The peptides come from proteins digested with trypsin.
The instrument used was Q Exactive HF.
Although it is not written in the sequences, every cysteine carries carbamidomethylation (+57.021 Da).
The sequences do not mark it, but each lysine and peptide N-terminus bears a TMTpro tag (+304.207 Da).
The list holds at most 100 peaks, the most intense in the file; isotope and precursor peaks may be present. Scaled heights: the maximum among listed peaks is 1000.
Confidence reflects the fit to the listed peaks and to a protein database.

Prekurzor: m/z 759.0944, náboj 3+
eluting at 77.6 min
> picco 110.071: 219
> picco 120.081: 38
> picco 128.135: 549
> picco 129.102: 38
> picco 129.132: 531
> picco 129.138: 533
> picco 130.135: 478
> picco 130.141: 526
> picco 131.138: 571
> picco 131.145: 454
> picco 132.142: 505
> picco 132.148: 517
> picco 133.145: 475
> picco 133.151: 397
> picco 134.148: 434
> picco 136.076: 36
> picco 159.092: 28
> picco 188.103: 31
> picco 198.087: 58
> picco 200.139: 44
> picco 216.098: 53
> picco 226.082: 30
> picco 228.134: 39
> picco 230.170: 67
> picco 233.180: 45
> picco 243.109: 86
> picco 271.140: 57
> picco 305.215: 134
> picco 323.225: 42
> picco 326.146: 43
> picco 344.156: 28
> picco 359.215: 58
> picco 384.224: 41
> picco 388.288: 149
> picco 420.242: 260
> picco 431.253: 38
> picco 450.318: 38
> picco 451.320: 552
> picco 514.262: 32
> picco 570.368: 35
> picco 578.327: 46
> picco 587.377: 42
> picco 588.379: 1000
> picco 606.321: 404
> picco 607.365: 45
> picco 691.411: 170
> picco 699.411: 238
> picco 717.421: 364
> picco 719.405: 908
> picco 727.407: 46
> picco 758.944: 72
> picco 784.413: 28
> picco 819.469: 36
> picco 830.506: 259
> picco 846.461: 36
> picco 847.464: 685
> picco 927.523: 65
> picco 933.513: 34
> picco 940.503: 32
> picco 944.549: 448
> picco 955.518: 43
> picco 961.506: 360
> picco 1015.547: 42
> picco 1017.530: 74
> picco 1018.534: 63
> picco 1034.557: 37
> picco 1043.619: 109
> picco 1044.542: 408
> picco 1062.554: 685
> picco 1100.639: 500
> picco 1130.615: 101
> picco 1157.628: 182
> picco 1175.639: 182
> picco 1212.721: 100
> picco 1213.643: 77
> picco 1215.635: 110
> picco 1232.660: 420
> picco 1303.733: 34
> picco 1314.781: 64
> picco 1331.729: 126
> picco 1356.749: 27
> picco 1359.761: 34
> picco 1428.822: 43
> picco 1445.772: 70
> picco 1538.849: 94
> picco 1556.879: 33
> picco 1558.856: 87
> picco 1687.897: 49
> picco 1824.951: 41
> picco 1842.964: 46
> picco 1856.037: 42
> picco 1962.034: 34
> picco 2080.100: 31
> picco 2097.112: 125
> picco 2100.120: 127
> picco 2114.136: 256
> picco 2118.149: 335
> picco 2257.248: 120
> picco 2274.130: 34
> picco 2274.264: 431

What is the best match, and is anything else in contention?
1. DWIQNTLGVNLEHK [almost certain, 99%]

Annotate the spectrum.
110.071 = imm H; 128.135 = reporter ion; 129.132 = reporter ion; 129.138 = reporter ion; 130.135 = reporter ion; 130.141 = reporter ion; 131.138 = reporter ion; 131.145 = reporter ion; 132.142 = reporter ion; 132.148 = reporter ion; 133.145 = reporter ion; 133.151 = reporter ion; 134.148 = reporter ion; 159.092 = imm W; 188.103 = int NT-CO; 198.087 = int NT-H2O; 200.139 = int NL-CO; 216.098 = int NT; 228.134 = int NL; 243.109 = int QN; 271.140 = int GVN; 305.215 = intact tag; 326.146 = int QNT-H2O; 344.156 = int QNT; 359.215 = y3 2+; 384.224 = int LGVN; 420.242 = b1; 451.320 = y1; 570.368 = y2-H2O; 578.327 = a2; 588.379 = y2; 606.321 = b2; 607.365 = y8 2+; 691.411 = a3; 699.411 = y3-H2O; 717.421 = y3; 719.405 = b3; 819.469 = a4; 830.506 = y4; 847.464 = b4; 927.523 = y5-NH3; 933.513 = a5; 944.549 = y5; 961.506 = b5; 1034.557 = a6; 1043.619 = y6; 1044.542 = b6-H2O; 1062.554 = b6; 1100.639 = y7; 1157.628 = b7-H2O; 1175.639 = b7; 1215.635 = b8-NH3; 1232.660 = b8; 1303.733 = a9; 1314.781 = y9; 1331.729 = b9; 1428.822 = y10; 1445.772 = b10; 1538.849 = y11-H2O; 1556.879 = y11; 1558.856 = b11; 1687.897 = b12; 1824.951 = b13; 1856.037 = y13